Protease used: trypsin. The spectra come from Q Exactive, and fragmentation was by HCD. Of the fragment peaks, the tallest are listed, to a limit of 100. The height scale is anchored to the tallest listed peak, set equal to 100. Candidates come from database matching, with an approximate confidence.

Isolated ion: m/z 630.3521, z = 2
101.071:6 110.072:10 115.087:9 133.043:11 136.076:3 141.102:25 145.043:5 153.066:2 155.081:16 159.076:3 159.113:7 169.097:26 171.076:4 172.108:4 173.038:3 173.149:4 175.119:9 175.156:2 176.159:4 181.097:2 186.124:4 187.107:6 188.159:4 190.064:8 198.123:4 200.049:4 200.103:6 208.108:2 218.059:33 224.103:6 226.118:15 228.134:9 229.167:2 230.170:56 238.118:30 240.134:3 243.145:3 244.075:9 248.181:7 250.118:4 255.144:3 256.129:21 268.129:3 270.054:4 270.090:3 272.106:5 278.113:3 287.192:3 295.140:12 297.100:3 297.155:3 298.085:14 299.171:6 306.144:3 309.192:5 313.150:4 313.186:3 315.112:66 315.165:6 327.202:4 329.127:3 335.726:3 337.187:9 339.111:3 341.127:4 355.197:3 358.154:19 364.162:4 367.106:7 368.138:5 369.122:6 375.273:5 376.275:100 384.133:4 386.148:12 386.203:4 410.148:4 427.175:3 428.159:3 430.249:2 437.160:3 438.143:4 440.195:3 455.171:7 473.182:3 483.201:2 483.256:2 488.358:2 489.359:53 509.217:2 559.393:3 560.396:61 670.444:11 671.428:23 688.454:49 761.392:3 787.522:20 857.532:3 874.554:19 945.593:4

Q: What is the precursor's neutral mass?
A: That works out to 1258.690 Da: (m/z − 1.00728) × 2.

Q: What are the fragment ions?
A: 376.275 y1+ +K[+229.1629] | 489.359 y2+ +I | 560.396 y3+ +A | 688.454 y4+ +Q | 787.522 y5+ +V | 874.554 y6+ +S | 945.593 y7+ +A | 218.059 b2+ +C[+57.0215]G | 315.112 b3+ +P | 386.148 b4+ +A | 473.182 b5+ +S | 670.444 y4-H2O+ | 671.428 y4-NH3+ | 857.532 y6-NH3+ | 200.049 b2-H2O+ | 297.100 b3-H2O+ | 368.138 b4-H2O+ | 455.171 b5-H2O+ | 133.043 a1+ | 190.064 a2+ | 358.154 a4+ | 141.102 int. PA-CO | 155.081 int. GP | 159.076 int. AS | 159.113 int. SV-CO | 169.097 int. PA | 172.108 int. QA-CO | 187.107 int. SV | 200.103 int. QA | 226.118 int. GPA | 228.134 int. VQ | 238.118 int. PAS-H2O | 256.129 int. PAS | 297.155 int. SVQ-H2O | 299.171 int. VQA | 313.150 int. GPAS | 313.186 int. QAI | 315.165 int. SVQ | 355.197 int. PASV | 386.203 int. ASVQ | 483.256 int. PASVQ | 101.071 imm Q | 230.170 whole tag

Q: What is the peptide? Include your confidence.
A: C[+57.0215]GPASVQAIK[+229.1629] [99%]